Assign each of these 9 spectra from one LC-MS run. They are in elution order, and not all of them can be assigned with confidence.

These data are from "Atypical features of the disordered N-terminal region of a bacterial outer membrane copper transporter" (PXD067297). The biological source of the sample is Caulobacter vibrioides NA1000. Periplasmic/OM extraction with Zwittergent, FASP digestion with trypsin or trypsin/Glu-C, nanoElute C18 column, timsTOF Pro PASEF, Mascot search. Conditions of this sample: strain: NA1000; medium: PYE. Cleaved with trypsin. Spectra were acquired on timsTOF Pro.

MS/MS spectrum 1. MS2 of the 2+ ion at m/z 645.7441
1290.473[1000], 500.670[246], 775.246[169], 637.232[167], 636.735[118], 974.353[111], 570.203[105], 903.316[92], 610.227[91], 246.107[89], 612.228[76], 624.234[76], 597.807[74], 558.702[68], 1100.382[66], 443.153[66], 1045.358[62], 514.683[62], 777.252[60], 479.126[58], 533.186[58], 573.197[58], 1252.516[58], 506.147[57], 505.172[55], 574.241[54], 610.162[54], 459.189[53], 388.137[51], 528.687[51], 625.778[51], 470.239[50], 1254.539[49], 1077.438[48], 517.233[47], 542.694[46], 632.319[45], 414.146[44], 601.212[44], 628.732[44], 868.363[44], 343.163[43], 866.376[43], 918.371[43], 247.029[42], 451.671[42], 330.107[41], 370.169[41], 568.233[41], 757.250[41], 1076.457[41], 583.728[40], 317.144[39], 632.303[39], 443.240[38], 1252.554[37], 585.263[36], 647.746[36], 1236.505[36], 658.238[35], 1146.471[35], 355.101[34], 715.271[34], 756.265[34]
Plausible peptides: unknown

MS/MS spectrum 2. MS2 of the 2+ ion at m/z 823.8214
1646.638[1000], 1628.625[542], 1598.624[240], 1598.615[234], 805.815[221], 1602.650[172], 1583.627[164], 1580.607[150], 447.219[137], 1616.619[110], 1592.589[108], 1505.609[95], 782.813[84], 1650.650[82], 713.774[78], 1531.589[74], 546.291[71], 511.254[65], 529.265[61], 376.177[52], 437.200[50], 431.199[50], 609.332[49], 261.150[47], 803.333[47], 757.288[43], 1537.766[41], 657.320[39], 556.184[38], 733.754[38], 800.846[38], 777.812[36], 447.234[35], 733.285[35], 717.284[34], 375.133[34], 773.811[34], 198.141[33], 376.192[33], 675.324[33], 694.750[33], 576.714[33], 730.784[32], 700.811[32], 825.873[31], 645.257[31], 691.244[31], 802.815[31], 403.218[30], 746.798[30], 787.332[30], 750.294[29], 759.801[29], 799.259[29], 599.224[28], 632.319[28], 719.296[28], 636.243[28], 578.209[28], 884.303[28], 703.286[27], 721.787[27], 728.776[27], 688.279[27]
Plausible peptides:
#1 DGLKDESSSEVADNK plus an iron(III) ion in place of three protons (+52.911 Da), site not determined, 0.40
#2 another sequence or form, 0.60
What each peak is:
mz,ion
376.18,y3
447.22,y4
511.25,b5-H2O
529.27,b5
546.29,y5
636.24,b12(2+)
657.32,y6-H2O
675.32,y6
757.29,y14-H2O(2+)
1531.59,y14
1646.64,prec

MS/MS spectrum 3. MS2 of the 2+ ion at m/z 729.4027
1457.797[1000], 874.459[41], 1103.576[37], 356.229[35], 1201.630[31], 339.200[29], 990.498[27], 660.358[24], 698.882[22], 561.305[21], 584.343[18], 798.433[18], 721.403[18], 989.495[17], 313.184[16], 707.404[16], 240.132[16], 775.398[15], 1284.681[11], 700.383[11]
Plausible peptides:
#1 AK(cam)VLDVDVEKER, 0.65
#2 (cam)-AKVLDVDVEKER, 0.10
#3 another sequence or form, 0.25
The peaks do not settle the modification site.
What each peak is (first sequence):
mz,ion
240.13,b2-NH3
339.20,b3-NH3
356.23,b3
561.31,y4
584.34,b5
660.36,y5
775.40,y6
798.43,b7
874.46,y7
989.50,y8
1201.63,y10
1457.80,prec

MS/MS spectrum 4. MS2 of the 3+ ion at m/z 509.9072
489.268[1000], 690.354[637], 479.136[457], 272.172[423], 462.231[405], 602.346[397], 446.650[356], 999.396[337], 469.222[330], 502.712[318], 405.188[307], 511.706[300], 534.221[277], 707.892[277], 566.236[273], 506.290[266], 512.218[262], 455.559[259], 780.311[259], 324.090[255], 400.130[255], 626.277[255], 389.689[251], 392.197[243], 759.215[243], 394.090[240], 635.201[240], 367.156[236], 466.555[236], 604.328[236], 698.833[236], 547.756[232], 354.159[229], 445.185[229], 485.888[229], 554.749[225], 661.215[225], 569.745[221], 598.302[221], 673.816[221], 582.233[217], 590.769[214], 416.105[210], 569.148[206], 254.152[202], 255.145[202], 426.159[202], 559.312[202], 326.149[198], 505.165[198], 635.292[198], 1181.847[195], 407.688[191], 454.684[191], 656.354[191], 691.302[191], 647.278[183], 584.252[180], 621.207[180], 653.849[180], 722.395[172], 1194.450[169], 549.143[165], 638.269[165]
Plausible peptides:
#1 MKDLNANDLEAAAK + an aluminium ion in place of three protons (+23.958 Da) (site open), 0.20
#2 MKDLNANDIEAAAK plus an aluminium ion in place of three protons (+23.958 Da), site not determined, 0.20
#3 another sequence or form, 0.60
Mass alone cannot separate the I and L versions.
What each peak is (first sequence):
mz,ion
454.68,b8-H2O(2+)
489.27,y5
511.71,b9-NH3(2+)
512.22,b4
602.35,y6
626.28,y12-NH3(2+)
647.28,b12-NH3(2+)
691.30,b13(2+)
698.83,y13(2+)

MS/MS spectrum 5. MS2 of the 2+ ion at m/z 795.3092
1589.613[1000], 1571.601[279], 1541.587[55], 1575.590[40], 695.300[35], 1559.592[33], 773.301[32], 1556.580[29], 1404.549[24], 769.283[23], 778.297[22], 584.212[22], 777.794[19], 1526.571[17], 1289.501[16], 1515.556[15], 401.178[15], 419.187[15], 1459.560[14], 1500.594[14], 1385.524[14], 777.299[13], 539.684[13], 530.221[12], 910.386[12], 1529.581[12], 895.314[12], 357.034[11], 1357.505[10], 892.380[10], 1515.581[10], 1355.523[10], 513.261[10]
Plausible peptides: no reliable match

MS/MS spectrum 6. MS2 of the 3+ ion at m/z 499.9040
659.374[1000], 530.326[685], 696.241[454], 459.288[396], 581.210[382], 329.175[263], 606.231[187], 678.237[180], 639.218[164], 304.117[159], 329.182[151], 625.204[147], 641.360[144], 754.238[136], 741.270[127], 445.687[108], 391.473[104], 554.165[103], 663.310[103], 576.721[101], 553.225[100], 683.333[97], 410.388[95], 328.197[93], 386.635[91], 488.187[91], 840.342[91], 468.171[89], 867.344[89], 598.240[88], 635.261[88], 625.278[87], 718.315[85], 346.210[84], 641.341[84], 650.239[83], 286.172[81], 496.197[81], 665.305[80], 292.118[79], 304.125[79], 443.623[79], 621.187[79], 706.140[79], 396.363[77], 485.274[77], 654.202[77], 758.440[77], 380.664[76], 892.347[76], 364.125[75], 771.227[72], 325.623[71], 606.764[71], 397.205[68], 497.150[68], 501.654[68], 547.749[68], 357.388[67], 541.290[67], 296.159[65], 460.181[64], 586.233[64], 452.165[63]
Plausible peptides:
#1 TALEGEDVEAIQAK, carrying an aluminium ion in place of three protons (+23.958 Da) at an undetermined site, 0.90
What each peak is:
mz,ion
286.17,b3
328.20,y3-H2O
329.18,y3-NH3
346.21,y3
397.21,b4-H2O
459.29,y4
530.33,y5
606.76,y11(2+)
641.36,y6-H2O
659.37,y6
663.31,y12(2+)
758.44,y7

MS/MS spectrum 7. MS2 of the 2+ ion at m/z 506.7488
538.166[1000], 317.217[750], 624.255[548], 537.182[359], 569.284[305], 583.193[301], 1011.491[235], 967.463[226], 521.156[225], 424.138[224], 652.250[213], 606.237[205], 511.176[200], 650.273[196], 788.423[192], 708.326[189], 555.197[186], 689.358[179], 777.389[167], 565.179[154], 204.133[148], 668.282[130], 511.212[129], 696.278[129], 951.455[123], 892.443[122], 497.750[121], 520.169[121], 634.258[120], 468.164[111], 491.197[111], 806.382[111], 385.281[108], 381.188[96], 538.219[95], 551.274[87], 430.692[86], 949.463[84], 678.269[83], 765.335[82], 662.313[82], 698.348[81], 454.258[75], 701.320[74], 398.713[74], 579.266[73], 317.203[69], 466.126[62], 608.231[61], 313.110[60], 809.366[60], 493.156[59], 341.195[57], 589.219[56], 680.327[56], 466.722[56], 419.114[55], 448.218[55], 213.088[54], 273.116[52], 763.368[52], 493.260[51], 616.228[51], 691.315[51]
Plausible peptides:
#1 TDVQDIIGK with an aluminium ion in place of three protons (+23.958 Da) (unlocalised), 0.90
What each peak is:
mz,ion
204.13,y2
317.22,y3
468.16,b4
497.75,prec-H2O(2+)
555.20,a5
565.18,b5-H2O
583.19,b5
668.28,a6
678.27,b6-H2O
696.28,b6
809.37,b7

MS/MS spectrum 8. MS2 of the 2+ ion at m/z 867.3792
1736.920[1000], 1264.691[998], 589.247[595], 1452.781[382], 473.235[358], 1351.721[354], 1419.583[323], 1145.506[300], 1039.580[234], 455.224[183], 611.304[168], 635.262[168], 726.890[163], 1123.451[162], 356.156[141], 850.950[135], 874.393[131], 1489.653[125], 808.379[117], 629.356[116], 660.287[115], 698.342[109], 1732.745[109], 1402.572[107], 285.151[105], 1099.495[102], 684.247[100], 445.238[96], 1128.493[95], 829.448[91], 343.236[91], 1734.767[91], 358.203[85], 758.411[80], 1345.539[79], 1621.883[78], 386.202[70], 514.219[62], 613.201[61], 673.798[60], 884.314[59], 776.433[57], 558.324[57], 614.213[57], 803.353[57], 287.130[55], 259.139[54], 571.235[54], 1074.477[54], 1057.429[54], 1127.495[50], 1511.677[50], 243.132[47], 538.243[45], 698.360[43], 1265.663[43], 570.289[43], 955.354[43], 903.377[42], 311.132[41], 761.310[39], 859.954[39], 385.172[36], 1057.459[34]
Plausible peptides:
#1 ELAPEAPAAEAAPESAEG and an aluminium ion in place of three protons (+23.958 Da), position not fixed by the fragments, 0.40
#2 another sequence or form, 0.60
What each peak is:
mz,ion
243.13,b2
385.17,APES internal
514.22,PESAE internal
571.24,y6-H2O
589.25,y6
635.26,b6
660.29,y7
803.35,b8
874.39,b9
1074.48,b11
1099.50,y12
1127.50,b12-H2O
1145.51,b12
1402.57,y15-H2O
1511.68,b16-H2O

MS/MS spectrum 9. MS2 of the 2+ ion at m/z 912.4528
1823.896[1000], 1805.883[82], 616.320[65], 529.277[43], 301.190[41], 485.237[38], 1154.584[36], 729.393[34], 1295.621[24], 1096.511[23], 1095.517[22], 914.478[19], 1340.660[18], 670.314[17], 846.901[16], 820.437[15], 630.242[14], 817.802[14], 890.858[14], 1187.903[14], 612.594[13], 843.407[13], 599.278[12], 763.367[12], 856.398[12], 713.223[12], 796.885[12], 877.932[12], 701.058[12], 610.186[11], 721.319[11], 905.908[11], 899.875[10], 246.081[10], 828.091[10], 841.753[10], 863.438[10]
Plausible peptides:
#1 IGGAGEGGAS(-h2o)DGAILSPMPGK, 0.25
#2 IGGAGEGGASD(-h2o)GAILSPMPGK, 0.10
#3 another sequence or form, 0.65
The peaks do not settle the modification site.
What each peak is (first sequence):
mz,ion
301.19,y3
485.24,b6
529.28,y5
599.28,b8
616.32,y6
670.31,b9
721.32,b10-H2O
729.39,y7
763.37,y17(2+)
846.90,y20-H2O(2+)
1095.52,b14
1154.58,y12
1295.62,b16
1823.90,prec